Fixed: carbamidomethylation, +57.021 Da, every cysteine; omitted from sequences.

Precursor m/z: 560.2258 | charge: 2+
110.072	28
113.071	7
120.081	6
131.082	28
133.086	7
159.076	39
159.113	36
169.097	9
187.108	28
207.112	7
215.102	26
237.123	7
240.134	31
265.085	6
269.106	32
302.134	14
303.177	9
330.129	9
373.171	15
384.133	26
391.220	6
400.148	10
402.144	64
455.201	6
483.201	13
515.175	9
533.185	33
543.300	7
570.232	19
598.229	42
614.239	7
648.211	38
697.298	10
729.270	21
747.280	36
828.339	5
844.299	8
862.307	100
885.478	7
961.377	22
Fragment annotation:
265.085,y2
402.144,y3
533.185,y4
648.211,y5
747.280,y6
862.307,y7
961.377,y8
159.076,b2
373.171,b4
384.133,y3-H2O
515.175,y4-H2O
729.270,y6-H2O
844.299,y7-H2O
240.134,b3-H2O
131.082,a2
159.113,int. SV-CO
169.097,int. SV-H2O
187.108,int. SV
215.102,int. VD
269.106,int. MH
302.134,int. SVD
330.129,int. DVD
400.148,int. MHM
483.201,int. VDMH
110.072,immonium H
ID: ASVDVDMHMD - secure, 99%
PTMs: none
Molecular formula: C44H70N12O18S2
Calculated monoisotopic mass: 1118.4372 Da
Share of listed intensity explained: 82%
Backbone bonds with an ion: 7 of 9
Species: Homo sapiens
Residues whose order the peaks leave open: A1-S2, M9-D10

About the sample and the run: The sample was taken from Homo sapiens. Note that fragmentation was by HCD.